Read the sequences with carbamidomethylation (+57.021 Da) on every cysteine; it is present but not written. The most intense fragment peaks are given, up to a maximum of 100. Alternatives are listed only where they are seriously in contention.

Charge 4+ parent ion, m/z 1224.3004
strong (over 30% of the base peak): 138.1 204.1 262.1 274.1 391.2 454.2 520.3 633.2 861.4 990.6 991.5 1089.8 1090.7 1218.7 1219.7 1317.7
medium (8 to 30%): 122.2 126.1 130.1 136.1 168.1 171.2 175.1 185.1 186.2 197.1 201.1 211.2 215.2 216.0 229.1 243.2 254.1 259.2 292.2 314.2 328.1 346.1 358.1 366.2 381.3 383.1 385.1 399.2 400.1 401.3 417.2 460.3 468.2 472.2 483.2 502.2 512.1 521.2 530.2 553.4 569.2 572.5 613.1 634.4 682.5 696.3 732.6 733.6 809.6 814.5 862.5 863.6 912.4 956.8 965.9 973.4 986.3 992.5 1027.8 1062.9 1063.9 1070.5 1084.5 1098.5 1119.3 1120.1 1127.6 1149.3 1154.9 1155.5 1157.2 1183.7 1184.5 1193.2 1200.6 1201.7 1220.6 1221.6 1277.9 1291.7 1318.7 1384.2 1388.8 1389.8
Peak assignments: 175.1 is y1+, 262.1 is y2+, 391.2 is y3+, 520.3 is y4+, 633.2 is y5+, 732.6 is y6+, 861.4 is y7+, 990.6 is y8+, 1089.8 is y9+, 1218.7 is y10+, 1317.7 is y11+, 1388.8 is y12+, 346.1 is b3+, 417.2 is b4+, 530.2 is b5+, 1070.5 is b10+, 1098.5 is b20++, 1291.7 is b24++, 1200.6 is y10-H2O+, 328.1 is b3-H2O+, 399.2 is b4-H2O+, 502.2 is y4-H2O+ or a5+, 1157.2 is y20++ or y32-H3PO4+++, 521.2 is y4+ isotope, 634.4 is y5+ isotope, 862.5 is y7+ isotope, 991.5 is y8+ isotope, 1090.7 is y9+ isotope, 1219.7 is y10+ isotope, 1318.7 is y11+ isotope, 1389.8 is y12+ isotope
Match: ESEALPEKEGEELGEGERPEEDAAALELS[Phospho]SDEAVEVEEVIEESR - 55% / ESEALPEKEGEELGEGERPEEDAAALELSS[Phospho]DEAVEVEEVIEESR - 45%
Taxon: Homo sapiens | Measured neutral mass: 4893.172 Da

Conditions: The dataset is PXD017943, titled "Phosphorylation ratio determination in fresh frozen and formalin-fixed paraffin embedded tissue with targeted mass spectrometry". Sample source (organism): Homo sapiens. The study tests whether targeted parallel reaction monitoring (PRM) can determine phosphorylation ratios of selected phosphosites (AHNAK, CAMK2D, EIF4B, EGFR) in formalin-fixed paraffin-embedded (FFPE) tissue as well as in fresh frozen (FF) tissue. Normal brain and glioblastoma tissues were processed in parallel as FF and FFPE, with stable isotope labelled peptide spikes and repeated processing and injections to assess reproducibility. Sample conditions: material: formalin-fixed paraffin-embedded brain tissue; clinical group: normal brain. Recorded on Orbitrap Fusion Lumos. Expect fragment mass errors of up to 0.5 m/z.